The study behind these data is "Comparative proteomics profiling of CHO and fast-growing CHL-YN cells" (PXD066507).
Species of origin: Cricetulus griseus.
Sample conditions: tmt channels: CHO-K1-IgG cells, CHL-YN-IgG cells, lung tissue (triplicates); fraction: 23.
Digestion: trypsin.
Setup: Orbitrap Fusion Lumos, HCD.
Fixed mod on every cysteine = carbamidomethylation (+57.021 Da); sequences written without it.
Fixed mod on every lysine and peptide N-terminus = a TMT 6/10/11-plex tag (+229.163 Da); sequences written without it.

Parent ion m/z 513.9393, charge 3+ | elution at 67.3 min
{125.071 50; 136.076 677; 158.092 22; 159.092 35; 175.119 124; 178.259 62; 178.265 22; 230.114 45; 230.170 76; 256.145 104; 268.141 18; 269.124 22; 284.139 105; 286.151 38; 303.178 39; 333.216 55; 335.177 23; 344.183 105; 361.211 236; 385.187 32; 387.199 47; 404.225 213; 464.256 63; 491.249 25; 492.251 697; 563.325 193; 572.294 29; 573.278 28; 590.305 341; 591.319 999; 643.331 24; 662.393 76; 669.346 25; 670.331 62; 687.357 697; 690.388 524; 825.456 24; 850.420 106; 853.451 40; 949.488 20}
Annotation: 175.12 = y1, 303.18 = y2, 404.23 = y3, 590.31 = y4, 687.36 = y5, 344.18 = y5++, 850.42 = y6, 949.49 = y7, 361.21 = b1, 492.25 = b2, 591.32 = b3, 690.39 = b4, 853.45 = b5, 158.09 = y1-NH3, 286.15 = y2-NH3, 387.20 = y3-NH3, 572.29 = y4-H2O, 573.28 = y4-NH3, 669.35 = y5-H2O, 670.33 = y5-NH3, 335.18 = y5-H2O++, 333.22 = a1, 464.26 = a2, 563.33 = a3, 662.39 = a4, 825.46 = a5, 230.11 = int(TQ), 256.15 = int(PW-CO), 284.14 = int(PW), 385.19 = int(PWT), 136.08 = imm(Y), 159.09 = imm(W), 230.17 = whole tag
Interpretation: MMVVYPWTQR (very high, 99%)
Precursor error: +1.3 ppm | Explained intensity: 96% | Cleavages seen: 9 of 9 | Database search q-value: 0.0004 | Precursor neutral mass: 1538.796 Da